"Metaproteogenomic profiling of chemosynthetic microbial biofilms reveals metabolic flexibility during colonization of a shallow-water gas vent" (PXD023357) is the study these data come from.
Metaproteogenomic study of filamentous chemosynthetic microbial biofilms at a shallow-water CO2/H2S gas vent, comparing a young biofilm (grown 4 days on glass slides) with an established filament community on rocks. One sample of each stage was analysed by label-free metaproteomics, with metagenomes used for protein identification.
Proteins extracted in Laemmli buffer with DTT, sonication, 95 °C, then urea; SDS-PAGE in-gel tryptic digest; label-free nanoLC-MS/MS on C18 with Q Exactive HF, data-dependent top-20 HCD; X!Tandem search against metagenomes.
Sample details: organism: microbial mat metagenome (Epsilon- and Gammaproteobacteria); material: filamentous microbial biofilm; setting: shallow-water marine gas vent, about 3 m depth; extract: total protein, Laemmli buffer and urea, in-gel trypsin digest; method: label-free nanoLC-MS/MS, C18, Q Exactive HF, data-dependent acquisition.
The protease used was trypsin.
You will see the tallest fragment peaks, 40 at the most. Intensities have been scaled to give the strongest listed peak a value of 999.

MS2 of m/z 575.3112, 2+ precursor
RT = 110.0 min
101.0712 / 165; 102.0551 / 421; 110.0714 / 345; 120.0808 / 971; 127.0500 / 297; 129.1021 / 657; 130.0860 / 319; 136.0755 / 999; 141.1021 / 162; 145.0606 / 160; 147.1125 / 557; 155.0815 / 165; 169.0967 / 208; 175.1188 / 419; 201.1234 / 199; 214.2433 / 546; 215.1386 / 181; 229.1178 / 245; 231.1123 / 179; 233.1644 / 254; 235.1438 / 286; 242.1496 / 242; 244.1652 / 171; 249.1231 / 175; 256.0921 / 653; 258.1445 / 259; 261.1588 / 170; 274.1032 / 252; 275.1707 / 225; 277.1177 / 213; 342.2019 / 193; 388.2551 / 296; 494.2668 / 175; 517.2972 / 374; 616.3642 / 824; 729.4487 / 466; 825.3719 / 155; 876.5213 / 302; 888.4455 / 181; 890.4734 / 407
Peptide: GSEFIVELQK
Confidence in the match: very high
Not ruled out: none
Formula: C52H84N12O17
Calculated monoisotopic mass: 1148.6077 Da
Backbone bonds with an ion: 8 of 9
Measured neutral mass: 1148.608 Da
Order not fixed by the main ion series: G1-S2
Identified fragments:
Q immonium: 101.07
E immonium: 102.06
F immonium: 120.08
b2-H2O: 127.05
y1-H2O: 129.10
y1-NH3: 130.09
b2: 145.06
y1: 147.11
VE-CO internal: 201.12
VE internal: 229.12
FI-CO internal: 233.16
LQ internal: 242.15
EF-CO internal: 249.12
b3-H2O: 256.09
y2-NH3: 258.14
FI internal: 261.16
b3: 274.10
y2: 275.17
EF internal: 277.12
IVE internal: 342.20
y3: 388.26
y4: 517.30
y5: 616.36
y6: 729.45
y7: 876.52